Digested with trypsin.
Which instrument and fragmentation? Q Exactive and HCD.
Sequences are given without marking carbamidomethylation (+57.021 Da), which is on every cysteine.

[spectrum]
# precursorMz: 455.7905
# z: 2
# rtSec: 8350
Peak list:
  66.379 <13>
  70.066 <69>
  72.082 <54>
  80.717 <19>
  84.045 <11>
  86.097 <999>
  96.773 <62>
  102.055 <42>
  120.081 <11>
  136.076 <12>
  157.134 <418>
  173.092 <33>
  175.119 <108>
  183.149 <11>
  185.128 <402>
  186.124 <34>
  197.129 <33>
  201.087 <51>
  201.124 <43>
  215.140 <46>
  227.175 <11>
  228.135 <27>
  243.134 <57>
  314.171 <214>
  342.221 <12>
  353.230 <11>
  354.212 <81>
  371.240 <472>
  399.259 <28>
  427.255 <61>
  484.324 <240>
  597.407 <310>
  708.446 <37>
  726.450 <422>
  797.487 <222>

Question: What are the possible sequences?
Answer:
  LAELIPVR (0.99)

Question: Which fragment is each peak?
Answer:
- immonium L/I, 86.097
- y3+, 371.240
- y6+, 726.450
- a2+, 157.134
- b2+, 185.128
- y5+, 597.407
- y4+, 484.324
- y7+, 797.487
- b3+, 314.171
- y1+, 175.119
- y3-NH3+, 354.212
- immonium P, 70.066
- b4+, 427.255
- int EL, 243.134
- immonium V, 72.082
- int AE, 201.087
- int EL-CO, 215.140
- immonium E, 102.055
- y6-H2O+, 708.446
- int PV, 197.129
- int AE-CO, 173.092
- a4+, 399.259
- int LI, 227.175
- y3-H2O+, 353.230
- immonium E-H2O, 84.045

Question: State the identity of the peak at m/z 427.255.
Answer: Assignment for m/z 427.255: b4+, i.e. the first 4 residues (LAEL), charge 1+.